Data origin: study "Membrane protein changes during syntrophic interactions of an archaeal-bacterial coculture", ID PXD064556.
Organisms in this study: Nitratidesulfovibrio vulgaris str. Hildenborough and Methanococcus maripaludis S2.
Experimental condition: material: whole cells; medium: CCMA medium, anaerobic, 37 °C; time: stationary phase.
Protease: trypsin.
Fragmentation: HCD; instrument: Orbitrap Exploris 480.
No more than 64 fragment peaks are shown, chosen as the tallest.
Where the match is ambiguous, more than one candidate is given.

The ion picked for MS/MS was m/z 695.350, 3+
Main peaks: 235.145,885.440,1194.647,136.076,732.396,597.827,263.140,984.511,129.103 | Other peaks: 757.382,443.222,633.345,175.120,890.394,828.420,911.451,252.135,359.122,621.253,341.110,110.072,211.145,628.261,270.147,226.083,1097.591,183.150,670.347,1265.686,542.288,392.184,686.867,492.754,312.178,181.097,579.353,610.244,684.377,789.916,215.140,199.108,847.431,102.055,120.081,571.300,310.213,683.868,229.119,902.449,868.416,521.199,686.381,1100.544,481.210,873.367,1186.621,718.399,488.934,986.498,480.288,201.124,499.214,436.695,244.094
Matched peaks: 175.120 y1 +R | 312.178 y2 +H | 443.222 y3 +M | 542.288 y4 +V | 670.347 y5 +Q | 757.382 y6 +S | 828.420 y7 +A | 885.440 y8 +G | 984.511 y9 +V | 492.754 y9(2+) | 1097.591 y10 +L | 1194.647 y11 +P | 597.827 y11(2+) | 1265.686 y12 +A | 633.345 y12(2+) | 683.868 y13(2+) +T | 732.396 y14(2+) +P | 789.916 y15(2+) +D | 911.451 y17(2+) +EN | 263.140 b2 +YV | 392.184 b3 +E | 621.253 b5 +ND | 890.394 b8 +PTA | 868.416 y8-17 | 902.449 y17-18(2+) | 873.367 b8-17 | 235.145 a2 | 181.097 int. PT-18 | 183.150 int. PL-28 | 199.108 int. PT | 201.124 int. VE-28 | 211.145 int. PL | 226.083 int. EN-18 | 229.119 int. VE | 244.094 int. EN | 252.135 int. PTA-18 | 270.147 int. PTA | 310.213 int. PLV | 341.110 int. END-18 | 359.122 int. END | 579.353 int. PTAPLV | 102.055 immonium E | 110.072 immonium H | 136.076 immonium Y
Candidate: YVENDPTAPLVGASQVMHR (99%)
Elemental formula: C90H142N26O29S | Calculated mass: 2083.0157 Da | Share of listed intensity explained: 87% | Bonds covered: 17 of 18 | Protein: Sigma-54 dependent transcriptional regulator/response regulator (DVU_1419, Q72C65) | Protein positions: 133-151 | Protein's organism: Nitratidesulfovibrio vulgaris | Neutral mass: 2083.028 Da | Stretches of unproven order: Y1-V2